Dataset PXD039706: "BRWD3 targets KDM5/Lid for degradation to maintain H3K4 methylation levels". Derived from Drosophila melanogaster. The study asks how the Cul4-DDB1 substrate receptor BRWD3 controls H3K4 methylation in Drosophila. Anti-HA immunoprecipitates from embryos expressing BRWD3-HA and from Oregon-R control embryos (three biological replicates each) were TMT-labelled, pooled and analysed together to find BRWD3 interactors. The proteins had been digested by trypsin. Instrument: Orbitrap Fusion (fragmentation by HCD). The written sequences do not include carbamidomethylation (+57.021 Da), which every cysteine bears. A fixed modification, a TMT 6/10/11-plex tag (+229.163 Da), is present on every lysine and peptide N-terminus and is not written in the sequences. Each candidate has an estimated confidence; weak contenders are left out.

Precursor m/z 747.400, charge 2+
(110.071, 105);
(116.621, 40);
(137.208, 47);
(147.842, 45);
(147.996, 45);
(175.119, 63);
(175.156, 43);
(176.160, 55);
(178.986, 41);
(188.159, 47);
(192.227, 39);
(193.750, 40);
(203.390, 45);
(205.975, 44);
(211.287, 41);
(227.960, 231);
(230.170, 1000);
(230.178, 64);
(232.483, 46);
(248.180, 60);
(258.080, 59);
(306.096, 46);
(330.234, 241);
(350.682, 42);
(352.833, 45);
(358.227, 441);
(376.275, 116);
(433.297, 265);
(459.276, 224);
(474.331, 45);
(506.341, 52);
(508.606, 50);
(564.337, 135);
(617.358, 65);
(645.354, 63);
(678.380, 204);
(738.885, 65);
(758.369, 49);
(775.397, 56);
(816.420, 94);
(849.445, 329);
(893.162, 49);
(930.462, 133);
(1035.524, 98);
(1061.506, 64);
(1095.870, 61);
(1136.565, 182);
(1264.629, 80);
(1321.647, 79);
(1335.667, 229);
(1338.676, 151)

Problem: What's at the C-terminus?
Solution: That is lysine (K).

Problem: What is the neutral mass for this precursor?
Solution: 1492.785 Da, which is the difference m/z − 1.00728 multiplied by 2.

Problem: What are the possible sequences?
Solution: QTWGNNMGK
How sure: 99%

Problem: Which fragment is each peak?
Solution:
mz,ion
230.170,whole tag
330.234,a1
358.227,b1
376.275,y1
433.297,y2
459.276,b2
564.337,y3
617.358,a3
645.354,b3
678.380,y4
738.885,p-NH3²⁺
775.397,y5-NH3
816.420,b5
849.445,y6
930.462,b6
1035.524,y7
1061.506,b7
1136.565,y8

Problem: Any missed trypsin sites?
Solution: There are none.